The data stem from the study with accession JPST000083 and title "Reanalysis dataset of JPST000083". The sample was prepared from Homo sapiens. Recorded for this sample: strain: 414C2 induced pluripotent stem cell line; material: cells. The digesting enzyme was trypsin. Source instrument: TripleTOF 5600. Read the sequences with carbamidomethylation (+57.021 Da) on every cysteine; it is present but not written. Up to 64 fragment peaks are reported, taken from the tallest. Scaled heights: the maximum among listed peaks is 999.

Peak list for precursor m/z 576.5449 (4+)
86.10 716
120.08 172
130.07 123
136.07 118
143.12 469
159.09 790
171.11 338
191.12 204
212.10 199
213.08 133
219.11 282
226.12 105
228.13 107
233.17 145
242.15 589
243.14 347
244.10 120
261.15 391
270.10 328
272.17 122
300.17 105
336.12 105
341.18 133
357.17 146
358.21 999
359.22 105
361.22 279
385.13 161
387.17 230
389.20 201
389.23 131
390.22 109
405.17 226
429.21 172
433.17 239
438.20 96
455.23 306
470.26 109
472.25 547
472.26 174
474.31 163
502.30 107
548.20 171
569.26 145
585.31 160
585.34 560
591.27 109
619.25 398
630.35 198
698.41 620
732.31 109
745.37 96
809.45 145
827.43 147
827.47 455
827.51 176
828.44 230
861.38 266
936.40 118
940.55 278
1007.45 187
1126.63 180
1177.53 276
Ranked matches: {"GLAFIQDPDGYWIEILNPNK": "99%"}
Mods: none
Formula: C108H159N25O31
Monoisotopic mass: 2302.1634 Da
Bonds covered: 12 of 19
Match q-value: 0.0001
Species: Homo sapiens
Neutral mass: 2302.150 Da
Residues whose order the peaks leave open: G1-L2, F4-I5, D7-Y11, N19-K20
Assignments:
86.10 716 imm. L/I
120.08 172 ?
130.07 123 ?
136.07 118 imm. Y
143.12 469 a2
159.09 790 ?
171.11 338 b2
191.12 204 AF-CO internal
212.10 199 NP internal
213.08 133 ?
219.11 282 AF internal
226.12 105 ?
228.13 107 LN internal
233.17 145 ?
242.15 589 b3
243.14 347 ?
244.10 120 ?
261.15 391 y2
270.10 328 ?
272.17 122 ?
300.17 105 ?
336.12 105 DGY internal
341.18 133 y3-NH3
357.17 146 ?
358.21 999 y3
359.22 105 ?
361.22 279 ?
385.13 161 ?
387.17 230 ?
389.20 201 ?
389.23 131 ?
390.22 109 ?
405.17 226 ?
429.21 172 ?
433.17 239 PDGY internal
438.20 96 ?
455.23 306 y4-NH3
470.26 109 EILN internal
472.25 547 y4
472.26 174 ?
474.31 163 ?
502.30 107 b5
548.20 171 ?
569.26 145 ?
585.31 160 ?
585.34 560 y5
591.27 109 ?
619.25 398 PDGYW internal
630.35 198 b6
698.41 620 y6
732.31 109 ?
745.37 96 ?
809.45 145 y7-H2O
827.43 147 ?
827.47 455 y7
827.51 176 ?
828.44 230 ?
861.38 266 ?
936.40 118 ?
940.55 278 y8
1007.45 187 ?
1126.63 180 y9
1177.53 276 ?